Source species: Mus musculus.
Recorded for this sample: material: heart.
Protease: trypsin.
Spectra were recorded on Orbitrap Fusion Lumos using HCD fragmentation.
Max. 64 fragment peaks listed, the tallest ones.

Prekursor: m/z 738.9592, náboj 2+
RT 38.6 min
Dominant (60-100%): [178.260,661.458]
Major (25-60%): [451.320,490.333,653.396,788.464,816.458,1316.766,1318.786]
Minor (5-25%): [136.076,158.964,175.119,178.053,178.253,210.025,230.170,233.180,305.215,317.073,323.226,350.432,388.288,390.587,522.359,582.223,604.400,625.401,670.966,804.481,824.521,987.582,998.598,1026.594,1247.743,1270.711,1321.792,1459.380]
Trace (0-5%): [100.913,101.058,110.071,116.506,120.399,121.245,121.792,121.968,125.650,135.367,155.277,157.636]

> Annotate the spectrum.
451.320 y1 +K[TMTpro], 661.458 y3 +PL, 824.521 y4 +Y, 987.582 y5 +Y, 490.333 b2 +GK[TMTpro], 653.396 b3 +Y, 816.458 b4 +Y, 1026.594 b6 +PL, 625.401 a3, 788.464 a4, 998.598 a6, 136.076 imm(Y), 305.215 intact tag

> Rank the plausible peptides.
GK[TMTpro]YYPLK[TMTpro] (0.85) / another sequence or form (0.15)

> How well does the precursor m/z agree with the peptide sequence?
+2.8 ppm, based on a calculated m/z of 738.9571.

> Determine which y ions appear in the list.
y1, y3, y4 and y5.